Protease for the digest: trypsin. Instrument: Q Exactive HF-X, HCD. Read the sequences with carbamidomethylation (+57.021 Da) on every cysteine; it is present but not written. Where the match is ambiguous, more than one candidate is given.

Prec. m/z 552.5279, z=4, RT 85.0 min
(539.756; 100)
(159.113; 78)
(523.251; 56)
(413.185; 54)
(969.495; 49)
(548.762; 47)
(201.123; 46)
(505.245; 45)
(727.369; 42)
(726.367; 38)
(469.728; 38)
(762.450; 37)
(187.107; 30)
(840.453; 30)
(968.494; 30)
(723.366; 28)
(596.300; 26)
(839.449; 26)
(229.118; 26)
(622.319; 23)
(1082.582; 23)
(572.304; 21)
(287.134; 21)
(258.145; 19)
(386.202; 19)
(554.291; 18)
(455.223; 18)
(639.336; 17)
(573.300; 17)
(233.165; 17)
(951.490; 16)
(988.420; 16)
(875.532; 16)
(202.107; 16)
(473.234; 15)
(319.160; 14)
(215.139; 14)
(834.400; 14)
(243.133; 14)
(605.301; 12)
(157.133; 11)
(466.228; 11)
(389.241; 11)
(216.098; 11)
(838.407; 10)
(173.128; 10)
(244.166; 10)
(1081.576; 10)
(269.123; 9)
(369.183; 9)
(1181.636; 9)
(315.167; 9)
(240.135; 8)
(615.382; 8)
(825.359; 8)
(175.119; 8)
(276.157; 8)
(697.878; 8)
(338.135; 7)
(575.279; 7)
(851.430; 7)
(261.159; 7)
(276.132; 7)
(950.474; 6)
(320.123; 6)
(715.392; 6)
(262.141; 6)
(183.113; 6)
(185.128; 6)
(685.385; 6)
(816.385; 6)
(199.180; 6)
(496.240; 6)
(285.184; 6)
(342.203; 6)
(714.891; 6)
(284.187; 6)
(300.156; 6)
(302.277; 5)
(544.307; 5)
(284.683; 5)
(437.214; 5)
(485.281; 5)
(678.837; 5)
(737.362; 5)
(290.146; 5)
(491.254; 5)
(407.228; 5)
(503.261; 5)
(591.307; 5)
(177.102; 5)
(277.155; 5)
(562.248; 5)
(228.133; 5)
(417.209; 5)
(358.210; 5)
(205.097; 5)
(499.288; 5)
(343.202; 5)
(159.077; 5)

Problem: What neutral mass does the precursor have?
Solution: The value is 2206.082 Da, the product of (m/z − 1.00728) and 4.

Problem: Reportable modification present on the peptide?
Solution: No, none.

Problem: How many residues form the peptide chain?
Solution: Peptide length = 20 residues.

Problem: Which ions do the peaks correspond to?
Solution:
mz,ion
262.14,y2 +DK
319.16,y3 +G
466.23,y4 +F
523.25,y5 +G
622.32,y6 +V
723.37,y7 +T
851.43,y8 +Q
825.36,b7
413.19,b7^2+
469.73,b8^2+ +L
505.25,b9^2+ +A
548.76,b10^2+ +S
605.30,b11^2+ +L
678.84,b12^2+ +F
834.40,y8-NH3
417.21,y8-H2O^2+
205.10,b4-NH3^2+
496.24,b9-H2O^2+
539.76,b10-H2O^2+
596.30,b11-H2O^2+
240.14,TVG-H2O internal
258.15,TVG internal
300.16,DLA internal
320.12,DGF internal
386.20,QTVG internal
437.21,HDLA internal

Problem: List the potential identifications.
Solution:
- RPDGFHDLASLFQTVGFGDK - 0.99
Probably co-isolated: DLIFQNLIK (2+, m/z 552.33): b2 229.12, b3 342.20, y5 615.38, y6 762.45, y7 875.53